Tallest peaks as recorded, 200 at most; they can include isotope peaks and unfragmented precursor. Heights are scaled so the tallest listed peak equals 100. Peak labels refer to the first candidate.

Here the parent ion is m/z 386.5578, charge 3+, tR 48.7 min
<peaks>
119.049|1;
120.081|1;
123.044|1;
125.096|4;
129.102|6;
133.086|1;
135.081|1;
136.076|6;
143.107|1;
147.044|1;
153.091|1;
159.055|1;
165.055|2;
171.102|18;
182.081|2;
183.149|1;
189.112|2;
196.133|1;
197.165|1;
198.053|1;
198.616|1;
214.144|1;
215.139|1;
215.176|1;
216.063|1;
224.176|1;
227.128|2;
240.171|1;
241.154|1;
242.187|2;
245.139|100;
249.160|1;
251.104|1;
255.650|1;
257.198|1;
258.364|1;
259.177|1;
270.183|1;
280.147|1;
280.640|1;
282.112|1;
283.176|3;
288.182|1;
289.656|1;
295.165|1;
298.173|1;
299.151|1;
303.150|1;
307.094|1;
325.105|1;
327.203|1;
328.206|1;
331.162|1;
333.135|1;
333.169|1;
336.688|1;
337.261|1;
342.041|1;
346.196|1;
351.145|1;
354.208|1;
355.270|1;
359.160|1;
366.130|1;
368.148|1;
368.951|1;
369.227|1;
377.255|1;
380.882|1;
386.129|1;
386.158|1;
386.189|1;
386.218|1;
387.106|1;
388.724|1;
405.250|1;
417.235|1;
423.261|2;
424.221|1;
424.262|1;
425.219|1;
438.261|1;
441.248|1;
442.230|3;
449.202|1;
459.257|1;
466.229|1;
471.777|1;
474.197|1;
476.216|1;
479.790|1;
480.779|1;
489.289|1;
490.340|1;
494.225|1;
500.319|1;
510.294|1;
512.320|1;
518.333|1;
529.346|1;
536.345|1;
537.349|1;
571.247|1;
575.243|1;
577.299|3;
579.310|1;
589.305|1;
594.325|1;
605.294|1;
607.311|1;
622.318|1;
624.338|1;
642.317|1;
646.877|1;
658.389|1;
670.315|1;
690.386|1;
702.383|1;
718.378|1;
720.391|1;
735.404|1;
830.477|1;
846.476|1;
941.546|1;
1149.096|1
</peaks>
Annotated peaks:
- y1 +Y, 182.081
- y2 +L, 295.165
- y3 +K, 423.261
- y4 +I, 536.345
- b2 +KK, 257.198
- b2++, 129.102
- b4 +SD, 459.257
- b5 +Y, 622.318
- b6 +I, 735.404
- y3-H2O, 405.250
- y4-H2O, 518.333
- b2-NH3, 240.171
- b3-NH3, 327.203
- b4-H2O, 441.248
- b4-NH3, 442.230
- b5-NH3, 605.294
- b5-NH3++, 303.150
- b6-NH3, 718.378
- b7-NH3, 846.476
- b8-H2O++, 479.790
- a5, 594.325
- prec-NH3+++, 380.882
- Imm-Y, 136.076
- b3-NH3 13C, 328.206
- y3 13C, 424.262
- y4 13C, 537.349
Best match: KKSDYIKLY
Confidence in the match: 90%
Could also be: n/a
Chemical formula: C55H88N12O15; Calculated mass: 1156.6492 Da; Precursor mass error: +2.0 ppm; Matched intensity: 15%; Bonds covered: 6 of 8; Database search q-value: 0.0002; Neutral mass: 1156.652 Da; Residues the ladder does not order: S3-D4

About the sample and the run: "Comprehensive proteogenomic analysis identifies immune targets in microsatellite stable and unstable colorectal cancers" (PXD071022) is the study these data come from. The specimen is from Homo sapiens. Conditions of this sample: material: primary tumor tissue (colon); clinical group: colorectal adenocarcinoma; extract: HLA class I peptides (W6/32 immunoprecipitation). Digestion enzyme: none used. MS instrument: Orbitrap Ascend.